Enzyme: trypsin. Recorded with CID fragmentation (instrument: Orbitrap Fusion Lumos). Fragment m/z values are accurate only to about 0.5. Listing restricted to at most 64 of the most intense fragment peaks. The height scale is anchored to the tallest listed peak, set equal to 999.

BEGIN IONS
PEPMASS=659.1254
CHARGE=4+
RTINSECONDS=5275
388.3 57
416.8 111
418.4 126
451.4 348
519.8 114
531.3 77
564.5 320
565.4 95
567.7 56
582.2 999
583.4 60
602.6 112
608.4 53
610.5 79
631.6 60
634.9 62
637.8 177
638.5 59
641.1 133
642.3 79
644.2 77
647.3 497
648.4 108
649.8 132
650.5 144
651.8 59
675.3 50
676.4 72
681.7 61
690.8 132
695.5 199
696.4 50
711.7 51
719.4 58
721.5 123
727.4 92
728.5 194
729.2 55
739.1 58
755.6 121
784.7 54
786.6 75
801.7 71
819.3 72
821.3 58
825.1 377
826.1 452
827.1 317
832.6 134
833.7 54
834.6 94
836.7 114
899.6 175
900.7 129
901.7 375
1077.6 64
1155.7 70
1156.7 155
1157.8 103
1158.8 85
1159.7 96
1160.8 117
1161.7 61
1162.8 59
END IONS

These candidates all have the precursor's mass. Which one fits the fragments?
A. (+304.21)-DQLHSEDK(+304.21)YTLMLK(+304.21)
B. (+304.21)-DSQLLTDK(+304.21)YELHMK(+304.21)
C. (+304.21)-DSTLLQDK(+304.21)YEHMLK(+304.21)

Selected: C, (+304.21)-DSTLLQDK(+304.21)YEHMLK(+304.21). Totals of matched b and y ions: 10 for A, 13 for B and 20 for C.

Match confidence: firm, 99%
Identified fragments:
- 416.8: y4++
- 451.4: y1
- 519.8: y7+++
- 564.5: y2
- 565.4: y2 M+1
- 608.4: b3
- 647.3: b11+++
- 690.8: b12+++
- 695.5: y3
- 696.4: y3 M+1
- 721.5: b4
- 728.5: b13+++
- 755.6: b8++
- 832.6: y4
- 833.7: y4 M+1
- 834.6: b5
- 836.7: y8++
- 901.7: b10++
- 1077.6: b7